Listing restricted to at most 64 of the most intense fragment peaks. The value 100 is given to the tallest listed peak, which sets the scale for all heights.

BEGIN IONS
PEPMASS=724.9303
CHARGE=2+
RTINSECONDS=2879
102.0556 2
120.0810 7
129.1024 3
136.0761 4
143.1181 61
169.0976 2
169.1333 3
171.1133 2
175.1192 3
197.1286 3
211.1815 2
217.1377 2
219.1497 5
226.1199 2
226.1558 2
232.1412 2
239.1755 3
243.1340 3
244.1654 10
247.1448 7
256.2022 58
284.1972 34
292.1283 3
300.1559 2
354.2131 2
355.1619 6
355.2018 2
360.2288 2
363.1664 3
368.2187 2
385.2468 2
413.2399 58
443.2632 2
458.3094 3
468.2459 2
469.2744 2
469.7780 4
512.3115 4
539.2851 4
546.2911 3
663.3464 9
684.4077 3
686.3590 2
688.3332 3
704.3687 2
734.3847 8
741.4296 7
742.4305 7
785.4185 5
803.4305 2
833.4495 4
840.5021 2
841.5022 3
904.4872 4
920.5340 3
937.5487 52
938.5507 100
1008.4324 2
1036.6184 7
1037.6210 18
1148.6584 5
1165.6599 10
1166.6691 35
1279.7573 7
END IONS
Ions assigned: 143.1181 (a1), 413.2399 (b3), 256.2022 (a2), 937.5487 (y9), 284.1972 (b2), 1165.6599 (y11), 741.4296 (y7), 1036.6184 (y10), 512.3115 (b4), 175.1192 (y1), 169.1333 (int. VP-CO), 684.4077 (y6), 243.1340 (int. LE), 458.3094 (y4), 197.1286 (int. VP), 102.0556 (imm E), 232.1412 (y2), 840.5021 (y8), 469.2744 (y9++), 385.2468 (a3), 171.1133 (b1)
Ranking:
* (+57.02)-ILEVPVGPELIGR 0.90
Molecular formula: C66H113N17O19
Calculated mass: 1447.8399 Da
Precursor mass error: +4.3 ppm
Backbone bonds with an ion: 10 of 12
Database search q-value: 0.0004
Source protein: ATP synthase subunit alpha (atpA, A0A0J5ZNZ7)
Protein positions: 94-106
Order not shown by the fragments: P8-E9

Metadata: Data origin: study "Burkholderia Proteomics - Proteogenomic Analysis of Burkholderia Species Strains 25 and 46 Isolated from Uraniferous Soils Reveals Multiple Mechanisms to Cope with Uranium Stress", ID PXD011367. This sample is of Burkholderia sp. H5.7(2011) origin. Experimental condition: strain: SRS-46; genome: SAMN08567954; material: cells; treatment: untreated (no uranium); dose: 0 µM uranium; time: 1 day; medium: 4 M medium with 0.04% yeast extract. Enzymatic digestion was performed using trypsin. Instrument of acquisition: Q Exactive.